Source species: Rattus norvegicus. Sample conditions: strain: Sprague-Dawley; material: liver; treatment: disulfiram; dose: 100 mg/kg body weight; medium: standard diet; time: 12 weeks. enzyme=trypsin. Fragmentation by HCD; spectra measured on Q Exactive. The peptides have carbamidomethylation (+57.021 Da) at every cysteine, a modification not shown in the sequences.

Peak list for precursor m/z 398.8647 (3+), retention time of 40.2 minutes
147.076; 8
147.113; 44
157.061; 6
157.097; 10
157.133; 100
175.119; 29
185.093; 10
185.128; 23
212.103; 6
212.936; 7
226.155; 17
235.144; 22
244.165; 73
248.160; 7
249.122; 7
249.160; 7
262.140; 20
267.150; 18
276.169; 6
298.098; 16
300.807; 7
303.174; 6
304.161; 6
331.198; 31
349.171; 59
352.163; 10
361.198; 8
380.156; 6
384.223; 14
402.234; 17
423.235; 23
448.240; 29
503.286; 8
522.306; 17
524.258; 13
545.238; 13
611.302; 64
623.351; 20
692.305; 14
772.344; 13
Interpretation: FFKN[Ammonia-loss]GDTASPK
Probability correct: 70%
Alternatives: n/a
Measured neutral mass: 1193.572 Da
Fragment matches:
y2+ 244.17
y1+ 147.11
y3+ 331.20
b3+ 423.24
a2+ 267.15
y4+ 402.23
y2-H2O+ 226.16
y4-H2O+ 384.22
b6+ 692.31
y10++ 524.26
y8+ 772.34
y3-H2O++ 157.10
y5+ 503.29